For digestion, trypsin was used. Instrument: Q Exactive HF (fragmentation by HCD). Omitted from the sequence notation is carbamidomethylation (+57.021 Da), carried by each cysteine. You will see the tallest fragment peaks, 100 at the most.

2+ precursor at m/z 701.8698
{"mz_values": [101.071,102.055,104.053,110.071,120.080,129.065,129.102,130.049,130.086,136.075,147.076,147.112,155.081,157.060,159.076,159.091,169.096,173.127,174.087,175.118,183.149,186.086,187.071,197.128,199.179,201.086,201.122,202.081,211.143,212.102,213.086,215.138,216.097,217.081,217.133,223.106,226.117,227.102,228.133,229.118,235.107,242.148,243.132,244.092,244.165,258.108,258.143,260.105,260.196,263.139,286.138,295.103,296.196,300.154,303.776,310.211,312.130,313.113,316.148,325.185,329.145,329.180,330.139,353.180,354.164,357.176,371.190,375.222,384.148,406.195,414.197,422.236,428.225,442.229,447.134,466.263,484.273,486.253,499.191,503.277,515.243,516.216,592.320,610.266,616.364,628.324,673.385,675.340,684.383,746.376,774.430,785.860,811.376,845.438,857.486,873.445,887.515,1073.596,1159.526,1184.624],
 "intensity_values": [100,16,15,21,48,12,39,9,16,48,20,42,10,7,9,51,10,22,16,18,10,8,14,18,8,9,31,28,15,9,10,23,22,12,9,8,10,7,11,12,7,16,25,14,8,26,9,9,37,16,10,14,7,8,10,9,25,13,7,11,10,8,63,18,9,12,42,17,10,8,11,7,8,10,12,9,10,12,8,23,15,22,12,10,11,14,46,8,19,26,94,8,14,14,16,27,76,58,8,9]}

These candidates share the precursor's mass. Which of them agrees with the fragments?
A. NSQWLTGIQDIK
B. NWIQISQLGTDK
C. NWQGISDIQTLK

Chosen: A (NSQWLTGIQDIK).

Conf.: 99%
Matched peaks:
101.071 → Imm-Q
129.102 → y(1)-H2O
130.086 → y(1)-NH3
147.112 → y(1)
159.091 → Imm-W
174.087 → a(2)
202.081 → b(2)
260.196 → y(2)
312.130 → b(3)-H2O
313.113 → b(3)-NH3
330.139 → b(3)
357.176 → int(IQD)
375.222 → y(3)
414.197 → int(GIQD)
428.225 → int(QWL)
486.253 → y(4)-NH3
499.191 → b(4)-NH3
503.277 → y(4)
516.216 → b(4)
592.320 → y(10)-H2O 2+
616.364 → y(5)
673.385 → y(6)
774.430 → y(7)
887.515 → y(8)
1073.596 → y(9)
1184.624 → y(10)-NH3